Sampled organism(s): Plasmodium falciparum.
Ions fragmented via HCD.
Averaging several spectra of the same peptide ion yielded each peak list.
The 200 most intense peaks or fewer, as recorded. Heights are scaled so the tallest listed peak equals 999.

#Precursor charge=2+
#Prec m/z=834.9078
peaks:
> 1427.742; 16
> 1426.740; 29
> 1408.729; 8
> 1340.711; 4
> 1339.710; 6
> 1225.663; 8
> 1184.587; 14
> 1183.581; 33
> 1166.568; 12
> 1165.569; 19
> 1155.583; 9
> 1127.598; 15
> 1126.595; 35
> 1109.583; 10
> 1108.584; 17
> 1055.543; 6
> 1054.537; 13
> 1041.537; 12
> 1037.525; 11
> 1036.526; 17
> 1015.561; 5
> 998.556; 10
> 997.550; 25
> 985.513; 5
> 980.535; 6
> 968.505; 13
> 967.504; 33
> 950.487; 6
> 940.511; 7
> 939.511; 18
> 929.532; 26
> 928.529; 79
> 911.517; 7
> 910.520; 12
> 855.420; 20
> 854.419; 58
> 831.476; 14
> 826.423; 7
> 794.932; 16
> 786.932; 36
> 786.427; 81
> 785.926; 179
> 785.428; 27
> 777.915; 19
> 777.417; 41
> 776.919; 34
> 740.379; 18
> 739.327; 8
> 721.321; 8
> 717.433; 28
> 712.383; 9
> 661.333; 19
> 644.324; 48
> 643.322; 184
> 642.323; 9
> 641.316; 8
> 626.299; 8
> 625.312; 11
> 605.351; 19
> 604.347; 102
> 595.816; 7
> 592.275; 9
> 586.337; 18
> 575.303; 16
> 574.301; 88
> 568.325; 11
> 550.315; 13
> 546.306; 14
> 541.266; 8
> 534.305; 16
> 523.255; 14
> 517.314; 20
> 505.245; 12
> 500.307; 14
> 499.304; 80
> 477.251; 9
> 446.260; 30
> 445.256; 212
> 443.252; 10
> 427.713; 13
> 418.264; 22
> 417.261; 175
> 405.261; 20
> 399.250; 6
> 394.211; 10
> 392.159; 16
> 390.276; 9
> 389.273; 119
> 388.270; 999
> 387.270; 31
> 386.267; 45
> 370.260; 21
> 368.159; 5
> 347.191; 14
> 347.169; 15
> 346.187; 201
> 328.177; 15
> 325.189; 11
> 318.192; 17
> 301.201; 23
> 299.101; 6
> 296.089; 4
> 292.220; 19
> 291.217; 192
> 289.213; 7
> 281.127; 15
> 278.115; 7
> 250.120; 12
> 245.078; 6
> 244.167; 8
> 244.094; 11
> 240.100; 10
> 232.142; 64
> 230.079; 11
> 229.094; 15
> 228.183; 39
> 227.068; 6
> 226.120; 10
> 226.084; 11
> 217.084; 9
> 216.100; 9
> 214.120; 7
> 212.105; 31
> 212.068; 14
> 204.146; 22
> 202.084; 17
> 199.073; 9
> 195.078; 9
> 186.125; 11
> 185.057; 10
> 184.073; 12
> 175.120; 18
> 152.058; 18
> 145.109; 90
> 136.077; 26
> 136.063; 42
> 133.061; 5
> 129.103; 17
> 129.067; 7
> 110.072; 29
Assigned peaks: 291.217 is y(1) +K[iTRAQ4plex]; 388.270 is y(2) +P; 517.314 is y(3) +E; 604.347 is y(4) +S; 717.433 is y(5) +I; 831.476 is y(6) +N; 928.529 is y(7) +P; 232.142 is b(1) +[iTRAQ4plex]-S; 346.187 is b(2) +N; 445.256 is b(3) +V; 574.301 is b(4) +E; 370.260 is y(2)-H2O; 499.304 is y(3)-H2O; 586.337 is y(4)-H2O; 910.520 is y(7)-H2O; 997.550 is y(8)-H3PO4; 1126.595 is y(9)-H3PO4; 1225.663 is y(10)-H3PO4; 1339.710 is y(11)-H3PO4; 328.177 is b(2)-H2O; 643.322 is b(5)-H3PO4; 740.379 is b(6)-H3PO4; 854.419 is b(7)-H3PO4; 967.504 is b(8)-H3PO4; 1054.537 is b(9)-H3PO4; 1183.581 is b(10)-H3PO4; 204.146 is a(1); 318.192 is a(2); 417.261 is a(3); 546.306 is a(4); 785.926 is parent-H3PO4²⁺; 186.125 is int. NV-CO; 199.073 is int. SE-H2O; 212.105 is int. PN; 214.120 is int. NV; 217.084 is int. SE; 325.189 is int. PNI; 541.266 is int. PNISE; 145.109 is cleaved tag; 292.220 is y(1) 13C; 347.191 is b(2) 13C; 389.273 is y(2) 13C; 390.276 is y(2) 13C2; 418.264 is a(3) 13C; 446.260 is b(3) 13C; 500.307 is y(3)-H2O 13C; 575.303 is b(4) 13C; 605.351 is y(4) 13C; 644.324 is b(5)-H3PO4 13C; 786.427 is parent-H3PO4²⁺ 13C; 786.932 is parent-H3PO4²⁺ 13C2; 855.420 is b(7)-H3PO4 13C; 911.517 is y(7)-H2O 13C; 929.532 is y(7) 13C; 968.505 is b(8)-H3PO4 13C; 998.556 is y(8)-H3PO4 13C; 1055.543 is b(9)-H3PO4 13C; 1127.598 is y(9)-H3PO4 13C; 1184.587 is b(10)-H3PO4 13C; 1340.711 is y(11)-H3PO4 13C
Potential peptides:
1. [iTRAQ4plex]-SNVES[Phospho]PNISEPK[iTRAQ4plex] 99%
Modified residues: an iTRAQ 4-plex tag on the N-terminus, phosphorylation on S5 and an iTRAQ 4-plex tag on K12 | Chemical formula: C62[13C]6H114N17[15N]2O27P | Calculated mass: 1667.8011 Da | Bond coverage: 11 of 11